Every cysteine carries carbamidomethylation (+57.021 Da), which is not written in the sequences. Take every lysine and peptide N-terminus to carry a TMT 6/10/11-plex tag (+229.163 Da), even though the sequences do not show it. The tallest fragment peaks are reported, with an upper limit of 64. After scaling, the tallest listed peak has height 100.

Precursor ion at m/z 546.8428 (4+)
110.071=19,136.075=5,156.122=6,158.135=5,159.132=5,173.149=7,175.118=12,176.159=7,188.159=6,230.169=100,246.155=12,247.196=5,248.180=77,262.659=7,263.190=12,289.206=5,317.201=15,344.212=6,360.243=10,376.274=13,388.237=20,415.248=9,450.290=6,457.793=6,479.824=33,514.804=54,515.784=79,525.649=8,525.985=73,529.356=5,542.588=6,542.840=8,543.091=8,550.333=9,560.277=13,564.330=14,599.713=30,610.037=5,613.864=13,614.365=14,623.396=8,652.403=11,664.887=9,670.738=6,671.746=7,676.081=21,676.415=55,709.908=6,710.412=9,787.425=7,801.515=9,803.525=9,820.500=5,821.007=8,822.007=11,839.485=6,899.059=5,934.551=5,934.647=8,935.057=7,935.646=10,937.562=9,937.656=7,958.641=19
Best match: SAPGGGNKVPQKK
P(correct): 90%
Mods: only the fixed ones | Bond coverage: 5 of 12 | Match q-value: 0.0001 | Protein: Nucleophosmin (Npm1, Q61937) | Protein positions: 143-155 | Precursor neutral mass: 2183.342 Da | Residues whose order the peaks leave open: P3-K8, P10-K12
Annotated peaks:
110.071=19 ?,136.075=5 ?,156.122=6 ?,158.135=5 ?,159.132=5 ?,173.149=7 ?,175.118=12 ?,176.159=7 ?,188.159=6 ?,230.169=100 whole tag,246.155=12 ?,247.196=5 ?,248.180=77 ?,262.659=7 ?,263.190=12 ?,289.206=5 a1,317.201=15 b1,344.212=6 ?,360.243=10 a2,376.274=13 y1,388.237=20 b2,415.248=9 ?,450.290=6 ?,457.793=6 ?,479.824=33 y4++,514.804=54 ?,515.784=79 ?,525.649=8 ?,525.985=73 ?,529.356=5 y5++,542.588=6 prec-NH3++++,542.840=8 prec-NH3++++ iso1,543.091=8 prec-NH3++++ iso2,550.333=9 ?,560.277=13 ?,564.330=14 b8++,599.713=30 y11+++,610.037=5 ?,613.864=13 b9++,614.365=14 b9++ iso1,623.396=8 y12+++,652.403=11 ?,664.887=9 ?,670.738=6 ?,671.746=7 ?,676.081=21 ?,676.415=55 ?,709.908=6 ?,710.412=9 ?,787.425=7 ?,801.515=9 ?,803.525=9 ?,820.500=5 ?,821.007=8 ?,822.007=11 ?,839.485=6 ?,899.059=5 y11++,934.551=5 ?,934.647=8 ?,935.057=7 ?,935.646=10 ?,937.562=9 ?,937.656=7 ?,958.641=19 y4

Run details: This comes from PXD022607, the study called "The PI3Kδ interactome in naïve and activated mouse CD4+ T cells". Biological source: Mus musculus. Experimental condition: material: CD4+ T cell blasts; extract: streptavidin affinity purification; mixed: p110δ-AviTag vs control pull-down, unstimulated vs TCR-stimulated. The proteins underwent trypsin digestion. The instrument in this experiment was Q Exactive Plus; ions were fragmented by HCD.